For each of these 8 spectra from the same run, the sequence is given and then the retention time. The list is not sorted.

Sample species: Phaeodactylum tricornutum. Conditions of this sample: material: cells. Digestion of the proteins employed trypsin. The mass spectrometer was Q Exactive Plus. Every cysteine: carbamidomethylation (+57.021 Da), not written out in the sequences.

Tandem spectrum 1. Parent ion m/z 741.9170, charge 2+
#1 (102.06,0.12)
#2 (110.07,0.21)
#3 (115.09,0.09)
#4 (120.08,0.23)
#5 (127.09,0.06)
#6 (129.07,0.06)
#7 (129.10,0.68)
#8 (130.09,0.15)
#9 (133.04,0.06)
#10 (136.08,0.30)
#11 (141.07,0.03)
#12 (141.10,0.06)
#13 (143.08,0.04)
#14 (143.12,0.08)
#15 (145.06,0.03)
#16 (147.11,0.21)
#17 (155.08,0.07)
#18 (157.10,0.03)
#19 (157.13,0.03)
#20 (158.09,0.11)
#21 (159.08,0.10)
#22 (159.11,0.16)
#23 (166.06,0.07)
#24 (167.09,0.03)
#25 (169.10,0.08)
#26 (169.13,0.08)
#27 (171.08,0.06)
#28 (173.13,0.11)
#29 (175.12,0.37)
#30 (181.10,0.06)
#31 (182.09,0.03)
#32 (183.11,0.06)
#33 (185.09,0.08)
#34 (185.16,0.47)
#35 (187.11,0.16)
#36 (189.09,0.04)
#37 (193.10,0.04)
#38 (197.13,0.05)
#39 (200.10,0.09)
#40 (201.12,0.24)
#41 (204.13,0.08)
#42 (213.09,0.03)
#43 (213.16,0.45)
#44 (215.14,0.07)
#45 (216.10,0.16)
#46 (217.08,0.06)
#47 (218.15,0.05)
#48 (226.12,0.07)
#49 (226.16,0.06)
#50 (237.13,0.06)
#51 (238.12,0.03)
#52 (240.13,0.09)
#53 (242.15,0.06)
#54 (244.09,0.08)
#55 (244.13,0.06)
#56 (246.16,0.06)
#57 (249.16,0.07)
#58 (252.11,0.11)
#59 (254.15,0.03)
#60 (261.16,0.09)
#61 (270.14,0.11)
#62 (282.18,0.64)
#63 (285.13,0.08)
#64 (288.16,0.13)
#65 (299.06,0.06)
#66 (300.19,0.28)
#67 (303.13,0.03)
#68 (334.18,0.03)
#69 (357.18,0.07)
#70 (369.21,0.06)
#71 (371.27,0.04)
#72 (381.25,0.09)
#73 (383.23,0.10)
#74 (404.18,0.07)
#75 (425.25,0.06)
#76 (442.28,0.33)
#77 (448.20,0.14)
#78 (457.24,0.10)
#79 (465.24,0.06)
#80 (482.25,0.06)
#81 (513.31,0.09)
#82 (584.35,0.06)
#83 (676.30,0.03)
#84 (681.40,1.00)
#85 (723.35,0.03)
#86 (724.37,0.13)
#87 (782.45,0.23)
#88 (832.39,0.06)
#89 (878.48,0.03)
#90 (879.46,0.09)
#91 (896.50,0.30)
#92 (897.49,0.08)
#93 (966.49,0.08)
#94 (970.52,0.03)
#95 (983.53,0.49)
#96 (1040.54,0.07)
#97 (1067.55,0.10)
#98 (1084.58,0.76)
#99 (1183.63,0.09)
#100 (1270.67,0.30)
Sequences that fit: {"VLSVTSNTPAAPVAR": "99%"}
What each peak is: 115.09 is internal AA-28; 141.10 is internal PA-28; 143.08 is internal AA; 158.09 is y1-17; 159.11 is internal SV-28; 169.10 is internal PA; 169.13 is internal PV-28; 171.08 is internal TS-18; 173.13 is internal LS-28; 175.12 is y1; 183.11 is internal LS-18; 185.16 is a2; 187.11 is internal SV; 189.09 is internal TS; 197.13 is internal PV; 201.12 is internal LS; 213.16 is b2; 216.10 is internal NT; 240.13 is internal PAA; 246.16 is y2; 270.14 is internal TPA; 282.18 is b3-18; 288.16 is internal SVT; 300.19 is b3; 303.13 is internal TSN; 381.25 is b4-18; 404.18 is internal TSNT; 425.25 is y4-17; 442.28 is y4; 513.31 is y5; 584.35 is y6; 681.40 is y7; 782.45 is y8; 878.48 is y9-18; 879.46 is y9-17; 896.50 is y9; 970.52 is b10; 983.53 is y10; 1067.55 is y11-17; 1084.58 is y11; 1270.67 is y13
Recorded at 34.7 min

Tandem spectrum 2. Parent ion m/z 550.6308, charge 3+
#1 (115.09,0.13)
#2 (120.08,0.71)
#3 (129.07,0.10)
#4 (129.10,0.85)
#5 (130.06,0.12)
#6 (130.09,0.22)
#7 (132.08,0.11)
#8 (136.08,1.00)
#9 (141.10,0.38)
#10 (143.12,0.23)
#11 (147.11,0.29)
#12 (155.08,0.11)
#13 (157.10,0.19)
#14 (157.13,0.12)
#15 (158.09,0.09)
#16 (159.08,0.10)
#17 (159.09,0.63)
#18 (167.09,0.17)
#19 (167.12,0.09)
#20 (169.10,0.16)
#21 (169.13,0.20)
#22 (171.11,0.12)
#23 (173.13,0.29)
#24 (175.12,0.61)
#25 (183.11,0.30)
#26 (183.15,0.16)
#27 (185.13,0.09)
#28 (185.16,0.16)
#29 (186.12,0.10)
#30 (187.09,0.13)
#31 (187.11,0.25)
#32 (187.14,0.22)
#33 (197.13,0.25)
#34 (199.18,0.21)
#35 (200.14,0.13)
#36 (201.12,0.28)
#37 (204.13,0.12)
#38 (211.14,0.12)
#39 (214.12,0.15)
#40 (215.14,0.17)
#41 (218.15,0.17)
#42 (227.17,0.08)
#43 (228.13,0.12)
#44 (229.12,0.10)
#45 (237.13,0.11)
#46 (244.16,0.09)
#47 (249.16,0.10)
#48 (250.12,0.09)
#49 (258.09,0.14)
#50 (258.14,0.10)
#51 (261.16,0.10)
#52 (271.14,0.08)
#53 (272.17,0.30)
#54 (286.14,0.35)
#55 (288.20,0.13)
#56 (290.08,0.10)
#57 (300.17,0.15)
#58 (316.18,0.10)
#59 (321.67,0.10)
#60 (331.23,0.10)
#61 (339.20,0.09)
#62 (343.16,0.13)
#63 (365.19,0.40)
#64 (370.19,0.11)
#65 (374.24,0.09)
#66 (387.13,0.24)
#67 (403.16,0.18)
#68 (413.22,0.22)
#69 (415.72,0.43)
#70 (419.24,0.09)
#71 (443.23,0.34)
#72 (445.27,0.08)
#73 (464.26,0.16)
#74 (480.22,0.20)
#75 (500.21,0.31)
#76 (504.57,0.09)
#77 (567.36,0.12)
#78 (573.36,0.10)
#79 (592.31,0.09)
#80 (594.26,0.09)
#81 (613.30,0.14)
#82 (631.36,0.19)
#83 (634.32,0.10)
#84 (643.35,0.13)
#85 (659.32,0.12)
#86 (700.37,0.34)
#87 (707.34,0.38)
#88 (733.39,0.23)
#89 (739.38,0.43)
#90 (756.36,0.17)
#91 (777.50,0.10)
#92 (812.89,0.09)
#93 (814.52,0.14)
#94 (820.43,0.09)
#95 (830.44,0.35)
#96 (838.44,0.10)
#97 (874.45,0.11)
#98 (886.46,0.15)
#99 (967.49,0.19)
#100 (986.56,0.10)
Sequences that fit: {"LNHVGADLPCELLAK": "90%"}
What each peak is: 129.10 is y1-18; 130.09 is y1-17; 147.11 is y1; 200.14 is a2; 201.12 is y2-17; 218.15 is y2; 228.13 is b2; 331.23 is y3; 365.19 is b3; 415.72 is y7^2; 464.26 is b4; 573.36 is y5; 592.31 is b6; 707.34 is b7; 733.39 is y6; 820.43 is b8; 830.44 is y7
Recorded at 45.7 min

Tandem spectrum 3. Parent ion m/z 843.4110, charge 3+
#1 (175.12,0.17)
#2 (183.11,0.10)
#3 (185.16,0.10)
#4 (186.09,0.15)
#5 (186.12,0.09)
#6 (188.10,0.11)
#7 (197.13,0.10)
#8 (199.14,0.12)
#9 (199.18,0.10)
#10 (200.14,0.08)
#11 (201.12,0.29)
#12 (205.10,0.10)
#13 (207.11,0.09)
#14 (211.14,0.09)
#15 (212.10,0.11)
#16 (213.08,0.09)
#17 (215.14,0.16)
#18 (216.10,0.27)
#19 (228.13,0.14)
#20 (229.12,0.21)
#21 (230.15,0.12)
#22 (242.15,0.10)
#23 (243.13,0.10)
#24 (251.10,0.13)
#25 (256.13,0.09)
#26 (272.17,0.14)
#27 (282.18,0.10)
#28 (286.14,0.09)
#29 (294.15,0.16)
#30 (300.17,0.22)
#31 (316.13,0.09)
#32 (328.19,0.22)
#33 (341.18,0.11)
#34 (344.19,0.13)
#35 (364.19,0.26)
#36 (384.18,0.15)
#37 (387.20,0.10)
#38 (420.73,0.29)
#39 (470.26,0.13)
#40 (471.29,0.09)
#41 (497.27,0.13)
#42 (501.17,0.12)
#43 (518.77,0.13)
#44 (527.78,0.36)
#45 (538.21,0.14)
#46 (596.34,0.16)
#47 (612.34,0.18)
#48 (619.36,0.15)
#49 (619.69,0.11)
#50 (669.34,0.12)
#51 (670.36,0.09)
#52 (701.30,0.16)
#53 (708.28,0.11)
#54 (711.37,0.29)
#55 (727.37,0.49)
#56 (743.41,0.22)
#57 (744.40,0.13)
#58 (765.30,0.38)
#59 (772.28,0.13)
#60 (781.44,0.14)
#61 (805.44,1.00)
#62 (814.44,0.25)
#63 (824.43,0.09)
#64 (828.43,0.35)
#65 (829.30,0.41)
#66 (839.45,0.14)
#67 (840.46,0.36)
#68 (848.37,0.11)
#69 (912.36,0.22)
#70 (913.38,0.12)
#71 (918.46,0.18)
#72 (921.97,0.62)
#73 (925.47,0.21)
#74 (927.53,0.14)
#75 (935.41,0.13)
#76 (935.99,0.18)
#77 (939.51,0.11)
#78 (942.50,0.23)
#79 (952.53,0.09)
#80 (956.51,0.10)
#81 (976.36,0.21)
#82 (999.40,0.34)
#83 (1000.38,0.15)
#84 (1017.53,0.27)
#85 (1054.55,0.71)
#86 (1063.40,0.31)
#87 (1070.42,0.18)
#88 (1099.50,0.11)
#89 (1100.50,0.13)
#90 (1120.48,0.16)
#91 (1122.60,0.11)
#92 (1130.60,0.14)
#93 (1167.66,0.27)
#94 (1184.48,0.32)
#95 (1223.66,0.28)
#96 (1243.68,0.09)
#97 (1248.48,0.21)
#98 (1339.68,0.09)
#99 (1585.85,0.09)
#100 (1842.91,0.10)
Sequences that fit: {"NTKPSAQLVDLINASFGSM(ox)DEM(ox)K": "90%"}
What each peak is: 188.10 is a2; 212.10 is y3^2; 216.10 is b2; 230.15 is y2-64; 256.13 is b5-17^2; 294.15 is y2; 328.19 is internal LVD; 344.19 is b3; 364.19 is b7^2; 384.18 is internal PSAQ; 420.73 is b8^2; 470.26 is b9^2; 497.27 is internal PSAQL; 518.77 is b10-18^2; 527.78 is b10^2; 538.21 is y4; 708.28 is y6-64; 727.37 is b7; 765.30 is y7-64; 772.28 is y6; 829.30 is y7; 840.46 is b8; 939.51 is b9; 976.36 is y8; 999.40 is y9-64; 1054.55 is b10; 1063.40 is y9; 1184.48 is y11-64; 1248.48 is y11
Recorded at 60.9 min

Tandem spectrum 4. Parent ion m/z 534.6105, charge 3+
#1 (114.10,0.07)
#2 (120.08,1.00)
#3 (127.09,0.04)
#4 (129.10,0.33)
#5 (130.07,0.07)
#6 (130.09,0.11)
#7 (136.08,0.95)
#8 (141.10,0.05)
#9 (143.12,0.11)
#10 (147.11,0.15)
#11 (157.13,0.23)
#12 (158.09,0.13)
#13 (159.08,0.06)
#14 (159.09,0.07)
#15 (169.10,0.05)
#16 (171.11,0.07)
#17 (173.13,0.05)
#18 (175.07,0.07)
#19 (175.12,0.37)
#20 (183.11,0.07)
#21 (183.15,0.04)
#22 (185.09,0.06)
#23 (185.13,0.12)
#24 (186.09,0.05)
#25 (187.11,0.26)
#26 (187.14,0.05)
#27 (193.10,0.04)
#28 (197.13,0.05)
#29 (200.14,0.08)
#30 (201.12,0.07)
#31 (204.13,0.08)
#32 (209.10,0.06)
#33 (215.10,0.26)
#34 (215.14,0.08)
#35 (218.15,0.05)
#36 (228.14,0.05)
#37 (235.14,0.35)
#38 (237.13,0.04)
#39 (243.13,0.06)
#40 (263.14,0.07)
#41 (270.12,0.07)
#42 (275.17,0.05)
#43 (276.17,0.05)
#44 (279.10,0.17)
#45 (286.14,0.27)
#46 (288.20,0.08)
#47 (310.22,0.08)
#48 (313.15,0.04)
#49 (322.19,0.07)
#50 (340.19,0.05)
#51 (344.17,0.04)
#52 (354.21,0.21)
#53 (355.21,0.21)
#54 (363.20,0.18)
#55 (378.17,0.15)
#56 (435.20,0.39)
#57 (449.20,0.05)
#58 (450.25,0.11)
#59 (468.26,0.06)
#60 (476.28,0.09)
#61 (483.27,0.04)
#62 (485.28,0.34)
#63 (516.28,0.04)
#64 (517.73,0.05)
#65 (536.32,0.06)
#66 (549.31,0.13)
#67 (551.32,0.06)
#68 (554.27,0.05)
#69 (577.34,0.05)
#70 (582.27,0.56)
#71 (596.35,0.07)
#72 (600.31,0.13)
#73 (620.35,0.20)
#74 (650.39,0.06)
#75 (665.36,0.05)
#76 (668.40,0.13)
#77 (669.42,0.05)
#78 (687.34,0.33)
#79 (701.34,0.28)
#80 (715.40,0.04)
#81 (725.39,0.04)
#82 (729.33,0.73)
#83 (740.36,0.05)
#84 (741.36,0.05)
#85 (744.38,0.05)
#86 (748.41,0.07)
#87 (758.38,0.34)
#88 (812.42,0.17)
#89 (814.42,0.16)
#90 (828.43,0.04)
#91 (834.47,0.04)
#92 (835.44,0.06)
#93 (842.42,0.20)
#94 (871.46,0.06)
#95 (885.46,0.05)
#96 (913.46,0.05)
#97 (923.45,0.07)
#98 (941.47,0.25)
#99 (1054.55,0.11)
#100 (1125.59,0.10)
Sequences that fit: {"VYDVAIESELQHAK": "99%"}
What each peak is: 129.10 is y1-18; 130.09 is y1-17; 136.08 is imm Y; 147.11 is y1; 200.14 is y2-18; 201.12 is y2-17; 218.15 is y2; 235.14 is a2; 263.14 is b2; 286.14 is internal DVA; 355.21 is y3; 363.20 is y6^2; 378.17 is b3; 450.25 is internal LQHA; 483.27 is y4; 596.35 is y5; 725.39 is y6; 812.42 is y7; 923.45 is y8-18; 941.47 is y8; 1054.55 is y9; 1125.59 is y10
Recorded at 40.2 min

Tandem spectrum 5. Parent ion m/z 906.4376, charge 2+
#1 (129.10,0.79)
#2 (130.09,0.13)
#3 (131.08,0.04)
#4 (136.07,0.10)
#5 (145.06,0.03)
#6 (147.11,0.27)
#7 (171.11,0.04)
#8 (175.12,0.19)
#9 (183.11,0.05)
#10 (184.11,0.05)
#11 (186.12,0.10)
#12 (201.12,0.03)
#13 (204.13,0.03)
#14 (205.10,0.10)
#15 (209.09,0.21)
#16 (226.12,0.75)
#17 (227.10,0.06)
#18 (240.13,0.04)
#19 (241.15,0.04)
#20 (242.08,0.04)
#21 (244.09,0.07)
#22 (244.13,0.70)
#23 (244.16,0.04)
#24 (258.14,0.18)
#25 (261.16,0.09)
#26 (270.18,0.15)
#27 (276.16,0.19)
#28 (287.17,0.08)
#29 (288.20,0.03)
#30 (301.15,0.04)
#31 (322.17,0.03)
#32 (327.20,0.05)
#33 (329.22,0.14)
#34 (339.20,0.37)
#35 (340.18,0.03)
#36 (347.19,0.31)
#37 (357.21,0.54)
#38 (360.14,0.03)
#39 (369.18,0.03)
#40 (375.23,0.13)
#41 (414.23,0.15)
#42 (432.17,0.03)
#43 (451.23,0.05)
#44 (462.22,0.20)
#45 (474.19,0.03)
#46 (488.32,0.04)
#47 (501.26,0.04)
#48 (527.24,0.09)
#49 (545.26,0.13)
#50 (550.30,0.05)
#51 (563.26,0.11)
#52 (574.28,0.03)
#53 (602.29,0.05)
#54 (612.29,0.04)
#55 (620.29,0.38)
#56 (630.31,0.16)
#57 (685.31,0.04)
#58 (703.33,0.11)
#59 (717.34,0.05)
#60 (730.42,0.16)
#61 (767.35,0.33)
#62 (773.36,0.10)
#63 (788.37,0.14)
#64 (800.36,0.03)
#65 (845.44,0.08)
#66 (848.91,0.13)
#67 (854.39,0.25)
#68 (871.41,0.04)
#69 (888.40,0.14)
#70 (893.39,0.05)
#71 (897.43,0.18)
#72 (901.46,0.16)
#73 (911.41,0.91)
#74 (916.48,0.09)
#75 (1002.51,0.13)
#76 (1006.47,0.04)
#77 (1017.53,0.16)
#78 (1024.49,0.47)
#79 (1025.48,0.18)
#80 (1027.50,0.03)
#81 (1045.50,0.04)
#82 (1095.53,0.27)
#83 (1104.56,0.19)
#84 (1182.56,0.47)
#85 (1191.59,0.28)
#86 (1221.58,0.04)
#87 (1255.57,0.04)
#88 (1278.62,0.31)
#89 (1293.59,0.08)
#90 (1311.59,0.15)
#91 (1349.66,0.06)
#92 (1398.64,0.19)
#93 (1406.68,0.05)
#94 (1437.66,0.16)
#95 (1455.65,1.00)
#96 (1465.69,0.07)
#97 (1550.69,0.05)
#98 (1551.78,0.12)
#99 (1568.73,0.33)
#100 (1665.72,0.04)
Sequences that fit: {"DKIGSESALGSFGTDAEK": "99%"}
What each peak is: 129.10 is y1-18; 130.09 is y1-17; 145.06 is internal GS; 147.11 is y1; 171.11 is internal IG; 205.10 is internal FG; 226.12 is b2-18; 227.10 is b2-17; 244.13 is b2; 258.14 is y2-18; 276.16 is y2; 329.22 is a3; 339.20 is b3-18; 340.18 is b3-17; 347.19 is y3; 357.21 is b3; 414.23 is b4; 451.23 is b9^2; 462.22 is y4; 501.26 is b5; 545.26 is y5-18; 563.26 is y5; 602.29 is y6-18; 612.29 is b6-18; 620.29 is y6; 630.31 is b6; 717.34 is b7; 767.35 is y7; 788.37 is b8; 848.91 is y17^2; 854.39 is y8; 893.39 is y9-18; 897.43 is precursor-18^2; 901.46 is b9; 911.41 is y9; 1006.47 is y10-18; 1024.49 is y10; 1027.50 is b11-18; 1045.50 is b11; 1095.53 is y11; 1182.56 is y12; 1293.59 is y13-18; 1311.59 is y13; 1398.64 is y14; 1437.66 is y15-18; 1455.65 is y15; 1465.69 is b15; 1568.73 is y16
Recorded at 38.3 min

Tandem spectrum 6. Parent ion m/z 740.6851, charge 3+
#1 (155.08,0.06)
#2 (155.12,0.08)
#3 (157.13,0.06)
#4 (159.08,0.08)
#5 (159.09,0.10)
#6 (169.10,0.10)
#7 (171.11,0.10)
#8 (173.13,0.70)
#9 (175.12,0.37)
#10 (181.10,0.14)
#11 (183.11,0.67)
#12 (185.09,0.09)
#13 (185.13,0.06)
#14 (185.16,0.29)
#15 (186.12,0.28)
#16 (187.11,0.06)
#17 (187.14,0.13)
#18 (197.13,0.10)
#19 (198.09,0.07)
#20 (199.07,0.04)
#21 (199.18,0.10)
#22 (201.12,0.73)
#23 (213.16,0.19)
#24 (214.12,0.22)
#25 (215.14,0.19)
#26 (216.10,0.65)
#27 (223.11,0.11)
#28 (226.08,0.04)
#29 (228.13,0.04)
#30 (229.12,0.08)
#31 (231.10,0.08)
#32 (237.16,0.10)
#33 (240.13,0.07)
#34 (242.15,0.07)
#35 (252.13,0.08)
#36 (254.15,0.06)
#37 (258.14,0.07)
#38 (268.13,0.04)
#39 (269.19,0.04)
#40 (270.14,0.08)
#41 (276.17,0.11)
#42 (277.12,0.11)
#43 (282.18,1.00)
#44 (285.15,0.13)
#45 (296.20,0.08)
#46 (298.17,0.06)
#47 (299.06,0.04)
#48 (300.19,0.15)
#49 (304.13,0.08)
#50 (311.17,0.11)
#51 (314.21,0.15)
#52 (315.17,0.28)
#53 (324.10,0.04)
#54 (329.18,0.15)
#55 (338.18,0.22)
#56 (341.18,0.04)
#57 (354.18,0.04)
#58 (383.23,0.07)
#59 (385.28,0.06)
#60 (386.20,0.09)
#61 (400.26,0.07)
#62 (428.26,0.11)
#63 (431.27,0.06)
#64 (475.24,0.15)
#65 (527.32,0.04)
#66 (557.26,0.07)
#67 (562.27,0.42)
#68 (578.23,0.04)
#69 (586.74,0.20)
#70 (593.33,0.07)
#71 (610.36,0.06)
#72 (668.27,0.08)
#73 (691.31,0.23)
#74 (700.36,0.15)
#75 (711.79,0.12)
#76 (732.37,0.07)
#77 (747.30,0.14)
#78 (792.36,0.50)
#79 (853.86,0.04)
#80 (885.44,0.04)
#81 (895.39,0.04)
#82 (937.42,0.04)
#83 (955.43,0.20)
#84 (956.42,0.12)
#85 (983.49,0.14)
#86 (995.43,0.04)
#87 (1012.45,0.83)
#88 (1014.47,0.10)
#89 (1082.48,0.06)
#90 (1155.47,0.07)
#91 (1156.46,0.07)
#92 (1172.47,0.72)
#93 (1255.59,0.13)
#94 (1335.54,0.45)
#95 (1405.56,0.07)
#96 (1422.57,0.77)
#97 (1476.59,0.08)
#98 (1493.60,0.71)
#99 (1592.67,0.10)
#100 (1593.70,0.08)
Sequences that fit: {"VTVLTNVASYCGYTESHYR": "99%"}
What each peak is: 159.08 is internal AS; 171.11 is internal VA; 173.13 is a2; 175.12 is y1; 183.11 is b2-18; 185.16 is internal VL-28; 186.12 is internal NV-28; 187.14 is internal LT-28; 197.13 is internal LT-18; 198.09 is internal TN-18; 201.12 is b2; 213.16 is internal VL; 214.12 is internal NV; 215.14 is internal LT; 216.10 is internal TN; 231.10 is internal TE; 240.13 is internal VAS-18; 258.14 is internal VAS; 282.18 is b3-18; 285.15 is internal NVA; 296.20 is internal TVL-18; 300.19 is b3; 311.17 is internal LTN-18; 314.21 is internal TVL; 315.17 is internal TNV; 324.10 is internal YC; 329.18 is internal LTN; 338.18 is y2; 386.20 is internal TNVA; 475.24 is y3; 562.27 is y4; 578.23 is y9-17^2; 586.74 is y9^2; 610.36 is b6-18; 668.27 is y10^2; 691.31 is y5; 711.79 is y11^2; 747.30 is y12^2; 792.36 is y6; 853.86 is y14^2; 955.43 is y7; 1012.45 is y8; 1014.47 is b18-18^2; 1172.47 is y9; 1335.54 is y10; 1422.57 is y11; 1476.59 is y12-17; 1493.60 is y12; 1592.67 is y13
Recorded at 45.1 min

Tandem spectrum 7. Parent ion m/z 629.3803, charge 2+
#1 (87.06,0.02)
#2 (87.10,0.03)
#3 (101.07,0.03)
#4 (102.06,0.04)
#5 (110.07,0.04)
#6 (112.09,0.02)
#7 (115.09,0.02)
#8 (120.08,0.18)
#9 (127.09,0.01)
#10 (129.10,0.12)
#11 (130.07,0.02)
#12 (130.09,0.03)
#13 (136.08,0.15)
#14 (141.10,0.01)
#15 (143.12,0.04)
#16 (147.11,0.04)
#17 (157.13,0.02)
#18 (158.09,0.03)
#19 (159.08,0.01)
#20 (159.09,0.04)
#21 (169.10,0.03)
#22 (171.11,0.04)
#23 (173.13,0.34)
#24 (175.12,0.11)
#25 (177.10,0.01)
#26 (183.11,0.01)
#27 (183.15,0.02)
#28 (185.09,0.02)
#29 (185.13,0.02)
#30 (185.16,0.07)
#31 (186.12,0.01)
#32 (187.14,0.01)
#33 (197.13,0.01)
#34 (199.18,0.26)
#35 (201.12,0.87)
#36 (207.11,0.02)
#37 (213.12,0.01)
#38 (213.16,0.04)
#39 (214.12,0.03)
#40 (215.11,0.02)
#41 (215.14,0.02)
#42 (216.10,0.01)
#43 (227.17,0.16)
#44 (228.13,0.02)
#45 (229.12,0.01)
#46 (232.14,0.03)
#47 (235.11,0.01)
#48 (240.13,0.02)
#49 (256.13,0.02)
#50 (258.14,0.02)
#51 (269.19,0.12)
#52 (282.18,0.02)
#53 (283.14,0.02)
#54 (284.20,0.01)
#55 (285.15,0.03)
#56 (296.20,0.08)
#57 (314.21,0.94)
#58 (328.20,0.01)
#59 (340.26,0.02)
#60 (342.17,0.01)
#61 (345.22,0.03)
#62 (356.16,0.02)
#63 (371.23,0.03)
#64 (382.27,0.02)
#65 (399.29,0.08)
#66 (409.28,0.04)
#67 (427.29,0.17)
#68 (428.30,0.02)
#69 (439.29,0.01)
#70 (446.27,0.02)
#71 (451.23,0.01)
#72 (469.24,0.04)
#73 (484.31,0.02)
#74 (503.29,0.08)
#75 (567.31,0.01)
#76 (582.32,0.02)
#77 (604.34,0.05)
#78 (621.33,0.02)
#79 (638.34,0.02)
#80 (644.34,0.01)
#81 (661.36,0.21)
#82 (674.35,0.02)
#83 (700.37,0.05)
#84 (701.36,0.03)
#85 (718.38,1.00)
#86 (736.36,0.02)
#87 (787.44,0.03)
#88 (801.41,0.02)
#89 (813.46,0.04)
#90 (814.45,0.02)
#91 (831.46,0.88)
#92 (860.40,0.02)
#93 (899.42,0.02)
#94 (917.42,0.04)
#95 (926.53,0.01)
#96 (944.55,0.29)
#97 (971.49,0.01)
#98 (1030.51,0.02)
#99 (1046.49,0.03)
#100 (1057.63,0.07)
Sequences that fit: {"SLLIIGGTGTLGR": "99%"}
What each peak is: 112.09 is imm R-17; 143.12 is internal IG-28; 158.09 is y1-17; 159.08 is internal GT; 171.11 is internal IG; 173.13 is a2; 175.12 is y1; 183.11 is b2-18; 187.14 is internal TL-28; 197.13 is internal TL-18; 199.18 is internal LL-28; 201.12 is b2; 215.11 is y2-17; 215.14 is internal TL; 216.10 is internal GGT; 227.17 is internal LL; 228.13 is internal IGG; 232.14 is y2; 284.20 is internal IIG; 296.20 is b3-18; 314.21 is b3; 328.20 is y3-17; 340.26 is internal LLI; 345.22 is y3; 399.29 is a4; 409.28 is b4-18; 427.29 is b4; 446.27 is y4; 503.29 is y5; 604.34 is y6; 644.34 is y7-17; 661.36 is y7; 700.37 is y8-18; 701.36 is y8-17; 718.38 is y8; 813.46 is y9-18; 831.46 is y9; 944.55 is y10; 1057.63 is y11
Recorded at 56.1 min

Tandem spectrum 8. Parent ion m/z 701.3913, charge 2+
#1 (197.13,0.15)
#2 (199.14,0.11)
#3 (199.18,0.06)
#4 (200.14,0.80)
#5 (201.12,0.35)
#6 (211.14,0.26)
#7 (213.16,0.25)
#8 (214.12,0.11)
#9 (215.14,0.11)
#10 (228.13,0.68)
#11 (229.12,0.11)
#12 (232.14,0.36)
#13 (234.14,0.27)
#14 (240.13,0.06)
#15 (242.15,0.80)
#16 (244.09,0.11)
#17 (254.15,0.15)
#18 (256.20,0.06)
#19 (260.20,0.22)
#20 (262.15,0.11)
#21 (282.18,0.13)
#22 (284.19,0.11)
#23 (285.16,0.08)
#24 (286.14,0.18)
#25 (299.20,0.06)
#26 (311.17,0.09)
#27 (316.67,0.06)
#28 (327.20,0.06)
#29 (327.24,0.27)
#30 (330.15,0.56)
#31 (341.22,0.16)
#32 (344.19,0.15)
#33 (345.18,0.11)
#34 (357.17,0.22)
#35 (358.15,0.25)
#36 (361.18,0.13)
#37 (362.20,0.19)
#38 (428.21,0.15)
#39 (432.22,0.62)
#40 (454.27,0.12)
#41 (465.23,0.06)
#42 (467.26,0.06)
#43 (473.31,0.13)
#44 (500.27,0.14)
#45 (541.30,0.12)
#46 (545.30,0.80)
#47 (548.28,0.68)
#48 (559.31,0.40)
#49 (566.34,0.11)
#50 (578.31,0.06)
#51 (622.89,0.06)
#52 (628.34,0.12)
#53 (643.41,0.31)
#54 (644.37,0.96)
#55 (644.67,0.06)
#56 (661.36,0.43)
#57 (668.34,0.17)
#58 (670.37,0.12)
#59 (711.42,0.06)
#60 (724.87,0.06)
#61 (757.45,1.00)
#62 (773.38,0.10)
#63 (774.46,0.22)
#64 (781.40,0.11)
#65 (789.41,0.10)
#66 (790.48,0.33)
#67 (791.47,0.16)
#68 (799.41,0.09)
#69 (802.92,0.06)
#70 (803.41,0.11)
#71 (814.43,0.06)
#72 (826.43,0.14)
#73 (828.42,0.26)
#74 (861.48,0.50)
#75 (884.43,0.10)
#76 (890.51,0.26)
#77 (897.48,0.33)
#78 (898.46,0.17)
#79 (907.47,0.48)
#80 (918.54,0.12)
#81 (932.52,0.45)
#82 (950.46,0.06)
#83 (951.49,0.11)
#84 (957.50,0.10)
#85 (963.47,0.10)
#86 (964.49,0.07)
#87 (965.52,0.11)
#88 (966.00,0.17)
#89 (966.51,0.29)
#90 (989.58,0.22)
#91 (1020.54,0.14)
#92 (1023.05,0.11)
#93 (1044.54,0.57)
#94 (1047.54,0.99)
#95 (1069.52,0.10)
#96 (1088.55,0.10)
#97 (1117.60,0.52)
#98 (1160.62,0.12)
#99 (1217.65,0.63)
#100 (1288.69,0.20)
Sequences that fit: {"LAGLDASLLWQSK": "99%"}
What each peak is: 234.14 is y2; 242.15 is b3; 286.14 is internal GLD; 344.19 is y3-18; 345.18 is y3-17; 357.17 is internal AGLD; 362.20 is y3; 541.30 is b6; 548.28 is y4; 661.36 is y5; 774.46 is y6; 861.48 is y7; 932.52 is y8; 1047.54 is y9; 1160.62 is y10; 1217.65 is y11; 1288.69 is y12
Recorded at 65.3 min